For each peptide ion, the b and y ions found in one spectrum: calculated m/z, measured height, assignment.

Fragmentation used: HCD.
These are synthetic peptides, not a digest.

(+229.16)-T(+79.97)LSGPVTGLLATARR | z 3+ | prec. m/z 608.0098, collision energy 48
175.119	100	y1+
201.632	1	y3++
287.675	3	y5++
331.220	15	y2+
344.217	8	y6++
400.759	3	y7++
402.257	5	y3+
411.184	15	b1+
429.269	4	y8++
479.793	5	y9++
503.305	8	y4+
524.268	4	b2+
574.342	15	y5+
577.854	5	y11++
606.365	4	y12++
611.300	2	b3+
649.881	4	y13++
668.322	46	b4+
687.426	9	y6+
706.423	2	y14++
857.532	8	y8+
958.579	5	y9+
1057.648	2	y10+

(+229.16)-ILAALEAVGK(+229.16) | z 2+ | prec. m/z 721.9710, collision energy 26
343.254	79	b1+
376.276	22	y1+
433.297	100	y2+
456.338	47	b2+
527.375	62	b3+
532.366	43	y3+
598.413	54	b4+
603.403	60	y4+
711.497	59	b5+
732.445	73	y5+
840.539	59	b6+
845.529	54	y6+
911.576	47	b7+
916.567	52	y7+
987.604	53	y8+
1010.645	68	b8+
1067.666	18	b9+
1100.688	76	y9+

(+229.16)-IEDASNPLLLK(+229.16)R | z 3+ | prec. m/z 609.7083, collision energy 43
175.119	72	y1+
266.692	3	y2++
323.234	4	y3++
343.254	37	b1+
379.776	6	y4++
472.297	23	b2+
484.845	30	y6++
532.377	10	y2+
541.866	6	y7++
587.324	100	b3+
620.901	31	y9++
645.461	17	y3+
658.361	37	b4+
678.414	6	y10++
742.935	13	y11++
745.393	41	b5+
758.545	19	y4+
827.003	12	b11++
859.436	80	b6+
871.629	7	y5+
956.489	5	b7+
968.682	25	y6+
1069.573	8	b8+
1082.725	5	y7+
1169.757	7	y8+
1484.863	3	y11+

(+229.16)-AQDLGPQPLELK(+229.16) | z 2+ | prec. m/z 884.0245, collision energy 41
301.207	31	b1+
376.276	32	y1+
429.266	20	b2+
489.360	22	y2+
544.293	100	b3+
618.402	11	y3+
657.377	17	b4+
714.398	21	b5+
731.486	2	y4+
811.451	3	b6+
828.539	20	y5+
939.510	10	b7+
1053.651	2	y7+
1110.672	2	y8+
1223.756	1	y9+
1278.689	1	b10+

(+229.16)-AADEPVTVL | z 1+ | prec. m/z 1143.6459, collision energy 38
301.207	22	b1+
372.244	14	b2+
487.271	100	b3+
528.339	1	y5+
616.314	41	b4+
713.367	17	b5+
812.435	11	b6+
913.483	6	b7+
1012.551	1	b8+

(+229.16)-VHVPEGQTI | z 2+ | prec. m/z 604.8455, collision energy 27
132.102	3	y1+
233.150	26	y2+
329.239	4	b1+
331.713	2	b4++
361.208	3	y3+
396.234	10	b5++
418.230	2	y4+
424.745	8	b6++
466.298	25	b2+
488.774	83	b7++
539.298	62	b8++
547.272	1	y5+
565.366	100	b3+
644.325	42	y6+
743.393	4	y7+
791.461	11	b5+
848.483	7	b6+
976.541	12	b7+

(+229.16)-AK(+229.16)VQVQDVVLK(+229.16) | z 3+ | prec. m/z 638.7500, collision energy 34
301.207	2	b1+
329.736	4	b2++
376.276	21	y1+
379.270	8	b3++
443.300	34	b4++
489.360	30	y2+
492.834	26	b5++
556.863	30	b6++
588.428	27	y3+
614.377	100	b7++
658.465	1	b2+
663.911	46	b8++
687.497	20	y4+
713.445	23	b9++
757.534	2	b3+
769.987	6	b10++
802.524	12	y5+
807.521	2	y10++
885.592	3	b4+
930.582	6	y6+
984.661	2	b5+
1029.651	3	y7+
1227.746	1	b7+

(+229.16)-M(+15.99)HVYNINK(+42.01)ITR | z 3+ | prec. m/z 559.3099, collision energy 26
175.119	7	y1+
257.636	31	b2++
276.167	13	y2+
307.170	76	b3++
337.203	3	y5++
388.702	47	b4++
389.251	21	y3+
393.745	8	y6++
445.723	100	b5++
450.767	6	y7++
502.265	29	b6++
514.265	93	b2+
532.298	34	y8++
581.833	6	y9++
613.333	33	b3+
644.339	20	b8++
673.399	93	y5+
776.396	6	b4+
786.483	33	y6+
890.439	11	b5+
900.526	72	y7+
1003.523	4	b6+
1063.589	50	y8+

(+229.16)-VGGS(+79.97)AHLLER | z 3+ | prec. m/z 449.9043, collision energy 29
175.119	3	y1+
304.162	1	y2+
334.198	5	y5++
369.716	1	y6++
409.692	1	b6++
417.246	100	y3+
530.330	14	y4+

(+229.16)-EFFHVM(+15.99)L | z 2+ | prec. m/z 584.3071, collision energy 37
132.102	1	y1+
279.137	17	y2+
359.213	11	b1+
378.206	3	y3+
395.708	100	b4++
445.242	16	b5++
506.281	29	b2+
515.265	2	y4+
518.760	8	b6++
653.350	100	b3+
790.409	29	b4+
889.477	3	b5+

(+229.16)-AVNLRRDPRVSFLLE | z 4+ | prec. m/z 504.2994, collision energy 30
148.060	28	y1+
261.145	11	y2+
352.215	23	b7+++
470.306	2	b6++
527.820	18	b7++
547.656	31	b12+++
576.346	28	b8++
585.351	100	b13+++
623.046	43	b14+++
877.523	2	b13++
960.551	3	y8+

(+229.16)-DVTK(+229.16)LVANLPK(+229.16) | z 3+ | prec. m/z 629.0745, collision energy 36
345.197	14	b1+
376.276	10	y1+
444.266	7	b2+
451.789	24	b4++
473.328	100	y2+
508.331	45	b5++
557.865	52	b6++
586.413	10	y3+
593.384	34	b7++
650.405	79	b8++
670.955	3	y8++
700.456	17	y4+
706.948	38	b9++
721.479	7	y9++
771.013	14	y10++
771.493	41	y5+
870.561	14	y6+
983.645	7	y7+
1015.655	3	b5+
1114.724	3	b6+
1299.804	10	b8+
1412.888	7	b9+

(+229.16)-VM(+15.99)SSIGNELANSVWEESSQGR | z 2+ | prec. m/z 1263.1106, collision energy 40
175.119	33	y1+
232.140	16	y2+
329.239	100	b1+
360.199	12	y3+
447.231	24	y4+
476.274	13	b2+
534.263	65	y5+
563.306	11	b3+
650.338	18	b4+
663.306	48	y6+
763.422	10	b5+
792.348	22	y7+
820.444	7	b6+
934.487	4	b7+
978.428	41	y8+
1063.529	13	b8+
1077.496	16	y9+
1164.528	23	y10+
1176.613	8	b9+
1247.650	4	b10+
1278.571	22	y11+
1349.608	29	y12+
1462.692	25	y13+
1591.735	10	y14+
1705.778	7	y15+
1762.799	25	y16+
1875.883	9	y17+
1962.915	9	y18+